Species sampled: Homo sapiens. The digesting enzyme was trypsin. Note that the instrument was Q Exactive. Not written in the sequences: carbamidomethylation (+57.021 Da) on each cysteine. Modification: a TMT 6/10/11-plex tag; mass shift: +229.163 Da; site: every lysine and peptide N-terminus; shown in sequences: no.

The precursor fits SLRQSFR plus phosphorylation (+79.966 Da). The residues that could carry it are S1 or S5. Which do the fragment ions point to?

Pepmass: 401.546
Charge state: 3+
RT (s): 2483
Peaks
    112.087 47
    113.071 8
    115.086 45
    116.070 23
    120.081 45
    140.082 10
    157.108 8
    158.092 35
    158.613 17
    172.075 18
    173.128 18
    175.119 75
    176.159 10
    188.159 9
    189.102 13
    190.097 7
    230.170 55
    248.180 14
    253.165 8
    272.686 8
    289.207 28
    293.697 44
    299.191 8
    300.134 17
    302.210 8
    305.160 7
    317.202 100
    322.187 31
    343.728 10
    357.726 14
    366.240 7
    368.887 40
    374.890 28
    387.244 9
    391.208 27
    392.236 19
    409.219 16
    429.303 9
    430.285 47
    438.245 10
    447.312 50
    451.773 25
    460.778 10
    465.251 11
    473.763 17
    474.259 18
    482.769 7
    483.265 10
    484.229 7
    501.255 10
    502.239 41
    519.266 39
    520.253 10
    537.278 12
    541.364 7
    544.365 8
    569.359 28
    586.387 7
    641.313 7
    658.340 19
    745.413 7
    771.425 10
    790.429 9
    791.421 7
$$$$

Site: S5. Peptide: SLRQS(ph)FR. Putting the modification on S5 matches b(3)++ at 293.697, b(1) at 317.202 and b(2) at 430.285; putting it on S1 does not.

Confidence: 99%
Peak assignments:
immonium R-NH3	112.09
immonium F	120.08
y(1)-H2O	157.11
y(1)-NH3	158.09
y(1)	175.12
whole tag	230.17
a(1)	289.21
b(3)++	293.70
y(2)-NH3	305.16
b(1)	317.20
y(2)	322.19
b(4)++	357.73
prec-H3PO4+++	368.89
y(3)-H3PO4	391.21
b(5)-H3PO4++	392.24
b(2)	430.29
y(4)-H3PO4	519.27
b(3)-NH3	569.36
b(3)	586.39